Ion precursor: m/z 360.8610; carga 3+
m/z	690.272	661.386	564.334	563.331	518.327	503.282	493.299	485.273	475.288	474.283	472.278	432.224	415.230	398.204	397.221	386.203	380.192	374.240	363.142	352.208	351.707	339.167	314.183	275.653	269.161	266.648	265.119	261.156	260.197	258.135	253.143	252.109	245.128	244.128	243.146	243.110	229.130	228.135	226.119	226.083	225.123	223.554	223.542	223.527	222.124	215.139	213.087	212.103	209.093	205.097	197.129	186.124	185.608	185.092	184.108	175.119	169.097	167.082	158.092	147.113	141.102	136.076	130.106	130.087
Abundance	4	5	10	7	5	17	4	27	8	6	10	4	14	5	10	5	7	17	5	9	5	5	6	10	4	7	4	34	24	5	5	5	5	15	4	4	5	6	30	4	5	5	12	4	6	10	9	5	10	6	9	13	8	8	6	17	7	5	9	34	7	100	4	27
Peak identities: 147.113 -> y1 +K, 261.156 -> y2 +N, 374.240 -> y3 +L, 503.282 -> y4 +E, 186.124 -> b2 +GK, 314.183 -> b3 +Q, 415.230 -> b4 +T, 130.087 -> y1-NH3, 243.146 -> y2-H2O, 244.128 -> y2-NH3, 485.273 -> y4-H2O, 169.097 -> b2-NH3, 397.221 -> b4-H2O, 398.204 -> b4-NH3, 228.135 -> LN internal, 265.119 -> TY internal, 136.076 -> imm. Y
Putative peptide: GKQTYELNK
Assignment confidence: very strong, 99%
Alternative assignments: none
Modified residues: none; Formula: C47H77N13O16; Error: +0.0 ppm; Matched intensity: 49%; Backbone bonds with an ion: 7 of 8; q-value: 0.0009; Species: Cajanus cajan; Observed mass: 1079.561 Da; Order not shown by the fragments: G1-K2

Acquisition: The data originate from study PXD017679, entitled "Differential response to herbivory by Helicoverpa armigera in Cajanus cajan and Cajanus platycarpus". Sampled organism(s): Cajanus cajan. The proteins were cleaved with trypsin. The instrument used was Q Exactive HF.